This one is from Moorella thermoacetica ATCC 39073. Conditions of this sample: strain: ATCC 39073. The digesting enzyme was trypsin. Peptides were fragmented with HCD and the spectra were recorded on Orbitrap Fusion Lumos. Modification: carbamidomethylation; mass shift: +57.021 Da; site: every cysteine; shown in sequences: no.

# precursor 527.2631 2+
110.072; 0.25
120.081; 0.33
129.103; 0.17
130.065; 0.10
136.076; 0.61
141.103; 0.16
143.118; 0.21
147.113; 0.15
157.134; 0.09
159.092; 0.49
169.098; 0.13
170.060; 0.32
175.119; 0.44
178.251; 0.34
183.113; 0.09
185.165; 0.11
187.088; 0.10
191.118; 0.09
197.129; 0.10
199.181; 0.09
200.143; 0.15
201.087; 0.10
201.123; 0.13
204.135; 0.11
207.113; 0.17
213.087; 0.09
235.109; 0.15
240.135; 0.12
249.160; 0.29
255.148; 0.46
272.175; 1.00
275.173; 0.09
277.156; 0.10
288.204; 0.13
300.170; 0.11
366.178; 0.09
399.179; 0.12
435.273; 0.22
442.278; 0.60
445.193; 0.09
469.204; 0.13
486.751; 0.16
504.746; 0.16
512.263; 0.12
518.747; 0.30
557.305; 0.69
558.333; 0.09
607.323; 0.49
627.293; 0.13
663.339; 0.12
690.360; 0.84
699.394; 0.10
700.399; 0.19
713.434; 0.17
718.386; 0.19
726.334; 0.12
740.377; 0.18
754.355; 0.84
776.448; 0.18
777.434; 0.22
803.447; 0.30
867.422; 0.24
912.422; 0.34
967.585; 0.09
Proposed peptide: WIM(+15.99)GDFLR (99%)
Modified residues: oxidation on M3
Molecular formula: C49H72N12O12S
Error: +0.3 ppm
Share of listed intensity explained: 36%
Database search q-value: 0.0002
Precursor neutral mass: 1052.512 Da
Cleavage: one end was not made by the enzyme
Order not fixed by the main ion series: W1-I2, G4-D5
Explained peaks: 175.12 [y1], 288.20 [y2], 435.27 [y3], 607.32 [y5], 754.36 [y6], 300.17 [b2], 690.36 [y6-CH4SO], 803.45 [y7-CH4SO], 272.18 [a2], 518.75 [p-NH3 2+], 120.08 [imm F], 159.09 [imm W]